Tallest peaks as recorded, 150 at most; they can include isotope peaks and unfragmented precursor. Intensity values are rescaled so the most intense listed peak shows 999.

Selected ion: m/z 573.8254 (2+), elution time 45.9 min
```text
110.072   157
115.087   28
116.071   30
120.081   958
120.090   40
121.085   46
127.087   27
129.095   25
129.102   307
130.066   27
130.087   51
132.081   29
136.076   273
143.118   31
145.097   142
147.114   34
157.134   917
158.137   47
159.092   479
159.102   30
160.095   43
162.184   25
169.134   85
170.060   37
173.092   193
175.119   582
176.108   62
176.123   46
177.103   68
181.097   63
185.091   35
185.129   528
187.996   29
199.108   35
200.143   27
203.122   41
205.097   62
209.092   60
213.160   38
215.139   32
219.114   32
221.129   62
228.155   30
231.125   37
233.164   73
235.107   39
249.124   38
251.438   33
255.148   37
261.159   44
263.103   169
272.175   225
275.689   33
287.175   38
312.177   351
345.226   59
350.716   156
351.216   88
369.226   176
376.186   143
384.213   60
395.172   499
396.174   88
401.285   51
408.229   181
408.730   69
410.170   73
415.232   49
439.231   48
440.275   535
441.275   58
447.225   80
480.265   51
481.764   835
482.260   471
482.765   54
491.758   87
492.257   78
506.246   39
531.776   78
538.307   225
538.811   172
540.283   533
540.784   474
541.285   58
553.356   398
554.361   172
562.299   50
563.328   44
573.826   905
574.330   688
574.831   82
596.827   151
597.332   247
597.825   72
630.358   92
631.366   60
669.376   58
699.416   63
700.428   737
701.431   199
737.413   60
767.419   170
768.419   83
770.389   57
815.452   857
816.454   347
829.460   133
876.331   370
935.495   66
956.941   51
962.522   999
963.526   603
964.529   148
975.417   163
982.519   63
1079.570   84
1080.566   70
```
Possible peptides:
* ALFDFLKHR [99%]
Mods: none
Calculated mass: 1145.6346 Da
Share of listed intensity explained: 61%
Cleavages seen: 8 of 8
Neutral mass: 1145.636 Da
Interpreted peaks: 962.52 y7; 120.08 immonium F; 157.13 a2; 573.83 p^2; 815.45 y6; 481.76 y7^2; 700.43 y5; 574.33 p^2 isotope; 963.53 y7 isotope; 175.12 y1; 440.28 y3; 185.13 b2; 553.36 y4; 312.18 y2; 816.45 y6 isotope; 538.31 y8^2; 701.43 y5 isotope; 408.23 y6^2; 554.36 y4 isotope; 538.81 y8^2 isotope; 263.10 int FD; 110.07 immonium H; 350.72 y5^2; 964.53 y7 2nd isotope; 376.19 int LFD; 351.22 y5^2 isotope; 574.83 p^2 2nd isotope; 447.23 b4; 233.16 int LF-28; 410.17 int FDF; 408.73 y6^2 isotope; 441.28 y3 isotope; 158.14 a2 isotope; 176.12 y1 isotope; 121.09 immonium F isotope; 261.16 int LF; 235.11 int FD-28

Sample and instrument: The sample is from Homo sapiens. Protein digestion was performed with trypsin. Fragmentation used: HCD.